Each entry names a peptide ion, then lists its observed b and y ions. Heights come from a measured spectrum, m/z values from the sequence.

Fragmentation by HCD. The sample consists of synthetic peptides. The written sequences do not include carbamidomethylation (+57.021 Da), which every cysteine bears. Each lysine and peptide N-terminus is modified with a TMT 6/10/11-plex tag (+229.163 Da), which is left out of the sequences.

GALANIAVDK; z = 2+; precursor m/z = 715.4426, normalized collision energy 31
287.192, 7 b1
358.229, 24 b2
376.276, 100 y1
471.313, 32 b3
491.303, 22 y2
542.350, 26 b4
590.371, 17 y3
656.393, 33 b5
661.408, 44 y4
769.477, 28 b6
774.492, 12 y5
840.514, 20 b7
888.535, 14 y6
939.582, 13 b8
959.572, 16 y7
1054.609, 30 b9
1143.693, 3 y9

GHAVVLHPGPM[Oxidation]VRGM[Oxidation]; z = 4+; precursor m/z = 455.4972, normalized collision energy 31
166.053, 2 y1
212.629, 35 b2²⁺
223.075, 2 y2
248.147, 24 b3²⁺
287.192, 5 b1
297.682, 31 b4²⁺
315.194, 6 b7³⁺
347.216, 58 b5²⁺
347.545, 1 b8³⁺
361.670, 21 y6²⁺
366.552, 14 b9³⁺
379.176, 2 y3
390.181, 6 y7²⁺
403.758, 13 b6²⁺
424.251, 50 b2
438.707, 100 y8²⁺
447.915, 2 b11³⁺
472.287, 28 b7²⁺
478.244, 5 y4
495.288, 25 b3
507.236, 5 y9²⁺
549.325, 5 b9²⁺
563.778, 3 y10²⁺
594.356, 17 b4
613.313, 10 y11²⁺
625.280, 2 y5
662.847, 5 y12²⁺
671.369, 1 b11²⁺
693.424, 23 b5
698.365, 2 y13²⁺
722.332, 8 y6
779.354, 8 y7
806.509, 37 b6
876.407, 12 y8

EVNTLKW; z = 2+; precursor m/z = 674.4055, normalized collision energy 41
359.213, 100 b1
458.281, 32 b2
562.355, 41 y2
572.324, 43 b3
673.372, 49 b4
675.439, 17 y3
776.487, 13 y4
786.456, 27 b5
890.530, 18 y5
989.598, 19 y6

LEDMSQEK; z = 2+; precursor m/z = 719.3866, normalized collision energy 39
343.254, 38 b1
376.276, 54 y1
472.297, 32 b2
505.318, 24 y2
587.324, 100 b3
633.377, 14 y3
718.364, 20 b4
720.409, 25 y4
805.396, 15 b5
851.449, 41 y5
933.455, 12 b6
966.476, 15 y6
1062.497, 17 b7
1095.519, 16 y7

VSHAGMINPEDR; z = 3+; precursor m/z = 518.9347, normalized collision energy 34
175.119, 14 y1
258.624, 5 y4²⁺
277.168, 42 b3²⁺
290.146, 10 y2
312.687, 17 b4²⁺
329.239, 3 b1
341.198, 100 b5²⁺
406.718, 21 b6²⁺
416.271, 12 b2
419.188, 2 y3
463.260, 4 b7²⁺
516.241, 25 y4
520.281, 8 b8²⁺
553.330, 10 b3
624.367, 2 b4
630.284, 18 y5
681.388, 4 b5
743.368, 10 y6
812.429, 3 b6
874.409, 3 y7
931.430, 10 y8
1002.467, 3 y9

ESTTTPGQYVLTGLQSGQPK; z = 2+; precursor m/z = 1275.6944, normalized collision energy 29
359.213, 12 b1
376.276, 7 y1
446.245, 5 b2
473.328, 100 y2
547.292, 10 b3
601.387, 5 y3
648.340, 23 b4
658.409, 14 y4
745.441, 21 y5
749.388, 69 b5
873.499, 16 y6
901.504, 5 y15²⁺
903.462, 7 b7
986.583, 6 y7
1031.521, 18 b8
1043.605, 28 y8
1144.652, 25 y9
1194.584, 19 b9
1257.736, 24 y10
1293.652, 23 b10
1356.805, 10 y11
1406.736, 15 b11
1507.784, 11 b12
1519.868, 10 y12
1564.806, 5 b13
1677.890, 5 b14
1802.001, 30 y15
1805.948, 5 b15

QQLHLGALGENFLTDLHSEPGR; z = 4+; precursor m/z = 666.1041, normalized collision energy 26
329.193, 29 y3
341.667, 14 y6²⁺
368.719, 100 b4²⁺
398.209, 29 y7²⁺
425.261, 43 b5²⁺
453.772, 14 b6²⁺
489.290, 43 b7²⁺
545.268, 29 y5
545.832, 29 b8²⁺
599.371, 14 b3
682.327, 29 y6
695.886, 29 b11²⁺
706.383, 14 b17³⁺
769.420, 29 b12²⁺
786.376, 43 y14²⁺
842.918, 14 y15²⁺
906.947, 29 y17²⁺
933.999, 29 b15²⁺
963.489, 29 y18²⁺

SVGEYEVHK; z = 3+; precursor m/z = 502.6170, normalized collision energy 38
257.171, 100 y2²⁺
306.705, 18 y3²⁺
317.202, 7 b1
371.226, 2 y4²⁺
376.276, 95 y1
416.271, 10 b2
452.758, 5 y5²⁺
473.292, 13 b3
513.335, 81 y2
545.790, 2 y7²⁺
565.788, 1 b8²⁺
602.335, 73 b4
612.403, 17 y3
741.446, 5 y4
765.398, 33 b5
894.441, 49 b6
904.509, 2 y5
993.509, 9 b7
1090.573, 1 y7

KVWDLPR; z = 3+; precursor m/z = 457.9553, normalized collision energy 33
175.119, 14 y1
272.172, 5 y2
294.218, 7 b1²⁺
343.752, 5 b2²⁺
385.256, 40 y3
436.792, 5 b3²⁺
494.305, 100 b4²⁺
500.283, 3 y4
550.847, 17 b5²⁺
599.373, 3 b6²⁺
686.362, 4 y5
785.430, 3 y6

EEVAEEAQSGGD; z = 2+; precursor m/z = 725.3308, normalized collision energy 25
134.045, 10 y1
191.066, 33 y2
248.088, 16 y3
335.120, 70 y4
359.213, 3 b1
463.178, 20 y5
488.255, 8 b2
534.215, 11 y6
587.324, 34 b3
658.361, 50 b4
787.404, 69 b5
916.446, 100 b6
987.483, 95 b7
1115.542, 93 b8
1202.574, 11 b9
1259.595, 2 b10

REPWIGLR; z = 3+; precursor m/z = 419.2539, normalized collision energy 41
175.119, 100 y1
193.639, 71 b1²⁺
258.161, 13 b2²⁺
288.203, 7 y2
306.687, 11 b3²⁺
345.224, 82 y3
371.224, 1 y6²⁺
386.271, 6 b1
399.727, 27 b4²⁺
456.269, 9 b5²⁺
458.309, 73 y4
484.779, 18 b6²⁺
515.314, 5 b2
612.367, 5 b3
644.388, 24 y5
741.441, 35 y6
798.446, 9 b4
870.483, 6 y7
968.552, 3 b6